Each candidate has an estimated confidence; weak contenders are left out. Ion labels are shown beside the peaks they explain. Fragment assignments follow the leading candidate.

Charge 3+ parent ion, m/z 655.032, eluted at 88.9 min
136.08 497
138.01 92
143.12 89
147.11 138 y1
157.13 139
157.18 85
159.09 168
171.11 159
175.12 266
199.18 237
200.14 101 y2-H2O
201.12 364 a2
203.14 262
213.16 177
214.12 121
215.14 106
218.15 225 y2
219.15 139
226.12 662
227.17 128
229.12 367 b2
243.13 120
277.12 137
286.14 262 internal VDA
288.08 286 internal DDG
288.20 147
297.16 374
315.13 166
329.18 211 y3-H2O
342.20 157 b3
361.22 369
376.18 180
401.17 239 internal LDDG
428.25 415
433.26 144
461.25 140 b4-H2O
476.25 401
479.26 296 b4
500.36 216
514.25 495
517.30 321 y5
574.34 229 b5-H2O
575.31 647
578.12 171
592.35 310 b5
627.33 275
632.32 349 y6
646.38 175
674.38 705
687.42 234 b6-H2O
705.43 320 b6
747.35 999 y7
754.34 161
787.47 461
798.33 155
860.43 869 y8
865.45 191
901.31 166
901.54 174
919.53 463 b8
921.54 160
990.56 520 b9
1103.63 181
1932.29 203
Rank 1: EVIHLLVDAILDDGLEAK
Match confidence: 0.99
Lower-ranked matches: none
PTMs: none
Calculated mass: 1962.0674 Da
Bonds covered: 13 of 17
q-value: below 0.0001
Order not shown by the fragments: E1-V2, V7-D8, G14-E16

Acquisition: The runs appear to be proteomic (1 µg total) injections of what may be sand samples, possibly extracted with acetic acid. They fall into two groups (e1 and e2) with three runs each. The proteins had been digested by trypsin. Fragmentation | HCD.